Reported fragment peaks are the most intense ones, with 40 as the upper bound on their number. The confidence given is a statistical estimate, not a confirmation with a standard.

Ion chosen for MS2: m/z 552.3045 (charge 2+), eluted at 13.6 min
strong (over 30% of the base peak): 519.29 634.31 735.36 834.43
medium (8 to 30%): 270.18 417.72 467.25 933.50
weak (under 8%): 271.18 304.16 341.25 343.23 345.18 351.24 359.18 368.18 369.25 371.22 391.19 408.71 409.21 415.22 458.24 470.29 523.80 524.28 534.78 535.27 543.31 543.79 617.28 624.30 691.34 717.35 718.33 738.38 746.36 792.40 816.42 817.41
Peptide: GLVVTDKSER (99%)
Mods: none; Formula: C46H82N14O17; Error: -3.4 ppm; Bonds covered: 8 of 9; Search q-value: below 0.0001; Residues the ladder does not order: E9-R10
Annotation: 270.18: b3, 304.16: y2, 341.25: a4, 351.24: b4-H2O, 359.18: y6-H2O++, 368.18: y6++, 369.25: b4, 391.19: y3, 408.71: y7-H2O++, 415.22: internal-VVTD, 417.72: y7++, 458.24: y8-H2O++, 467.25: y8++, 470.29: b5, 519.29: y4, 523.80: y9++, 543.79: parent-NH3++, 617.28: y5-NH3, 634.31: y5, 717.35: y6-H2O, 718.33: y6-NH3, 735.36: y6, 816.42: y7-H2O, 834.43: y7, 933.50: y8

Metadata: Origin (species): Flavobacterium sp. F52. Conditions of this sample: material: whole cells; medium: minimal A medium with glucose. Enzyme: trypsin. MS/MS acquired on Orbitrap Fusion.